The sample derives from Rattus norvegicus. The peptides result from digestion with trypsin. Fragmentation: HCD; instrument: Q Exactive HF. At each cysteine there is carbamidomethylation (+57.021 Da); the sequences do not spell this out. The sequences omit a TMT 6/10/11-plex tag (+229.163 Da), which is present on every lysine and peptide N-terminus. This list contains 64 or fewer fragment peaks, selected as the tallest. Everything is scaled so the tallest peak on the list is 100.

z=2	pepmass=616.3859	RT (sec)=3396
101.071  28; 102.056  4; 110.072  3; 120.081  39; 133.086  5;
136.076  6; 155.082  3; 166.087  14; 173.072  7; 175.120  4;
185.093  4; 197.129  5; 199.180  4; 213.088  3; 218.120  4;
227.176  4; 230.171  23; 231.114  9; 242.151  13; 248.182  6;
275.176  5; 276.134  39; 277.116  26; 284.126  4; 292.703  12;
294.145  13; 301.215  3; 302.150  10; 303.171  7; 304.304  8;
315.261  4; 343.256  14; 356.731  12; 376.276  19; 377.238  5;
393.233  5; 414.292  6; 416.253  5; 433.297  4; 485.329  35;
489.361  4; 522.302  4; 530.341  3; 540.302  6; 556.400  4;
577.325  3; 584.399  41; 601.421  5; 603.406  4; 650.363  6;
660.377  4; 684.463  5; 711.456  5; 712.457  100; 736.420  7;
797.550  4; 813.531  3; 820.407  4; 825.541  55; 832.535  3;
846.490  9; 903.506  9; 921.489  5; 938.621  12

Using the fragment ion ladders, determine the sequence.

The precursor has m/z 616.3859 and charge 2+, which gives a neutral mass of 1230.757 Da.

Here is the b series, read from the N-terminus and starting from a proton (1.007):
b1 343.256: +342.249 = L/I with the terminal +229.16
b2 414.292: +71.036 = A
b3 485.329: +71.037 = A
b4 584.399: +99.070 = V
b5 712.457: +128.058 = Q
b6 825.541: +113.084 = L/I
b7 938.621: +113.080 = L/I
What remains between the final b ion and the whole peptide (MH+, less water)? 275.13 = a gap (could be F + Q, in either order)

That gives LAAVQLL(275.13 Da); these steps do not settle the rest. I and L are not distinguished.

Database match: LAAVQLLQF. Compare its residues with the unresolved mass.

275.13 Da is QF, whose residues add up to 275.127.
Calculated mass 1230.754 Da; observed 1230.757 Da.

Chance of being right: 99%
Marked peaks: 101.071 -> Q immonium | 120.081 -> F immonium | 166.087 -> y1 | 199.180 -> int LL-CO | 227.176 -> int LL | 230.171 -> cleaved tag | 242.151 -> int QL | 276.134 -> y2-H2O | 277.116 -> y2-NH3 | 294.145 -> y2 | 315.261 -> a1 | 343.256 -> b1 | 414.292 -> b2 | 485.329 -> b3 | 556.400 -> a4 | 584.399 -> b4 | 684.463 -> a5 | 712.457 -> b5 | 797.550 -> a6 | 825.541 -> b6 | 938.621 -> b7